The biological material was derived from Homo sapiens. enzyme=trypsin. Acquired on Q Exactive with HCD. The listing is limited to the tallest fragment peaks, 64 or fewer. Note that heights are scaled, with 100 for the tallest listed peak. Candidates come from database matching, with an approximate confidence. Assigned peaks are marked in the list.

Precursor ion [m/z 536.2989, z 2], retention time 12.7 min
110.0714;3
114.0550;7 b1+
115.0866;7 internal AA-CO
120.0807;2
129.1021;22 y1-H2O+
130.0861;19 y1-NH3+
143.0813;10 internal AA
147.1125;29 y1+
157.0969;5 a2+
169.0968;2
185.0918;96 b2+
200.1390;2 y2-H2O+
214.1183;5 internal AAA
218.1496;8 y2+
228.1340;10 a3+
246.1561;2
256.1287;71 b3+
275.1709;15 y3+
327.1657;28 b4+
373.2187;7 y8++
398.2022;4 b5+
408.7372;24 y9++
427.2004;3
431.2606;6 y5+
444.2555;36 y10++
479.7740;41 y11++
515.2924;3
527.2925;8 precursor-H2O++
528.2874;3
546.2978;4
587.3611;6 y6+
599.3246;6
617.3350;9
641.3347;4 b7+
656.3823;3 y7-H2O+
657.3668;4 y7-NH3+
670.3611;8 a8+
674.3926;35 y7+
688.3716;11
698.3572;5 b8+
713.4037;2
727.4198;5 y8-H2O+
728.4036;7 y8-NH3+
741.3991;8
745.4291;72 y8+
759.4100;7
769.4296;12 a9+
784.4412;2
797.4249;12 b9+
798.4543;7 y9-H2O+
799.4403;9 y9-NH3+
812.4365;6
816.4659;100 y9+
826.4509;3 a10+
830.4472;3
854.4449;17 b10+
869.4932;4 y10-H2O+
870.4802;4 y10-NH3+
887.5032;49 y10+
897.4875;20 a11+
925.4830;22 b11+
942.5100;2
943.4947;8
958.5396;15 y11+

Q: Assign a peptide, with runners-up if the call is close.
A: (+42.01)-AAAAASRGVGAK - 99%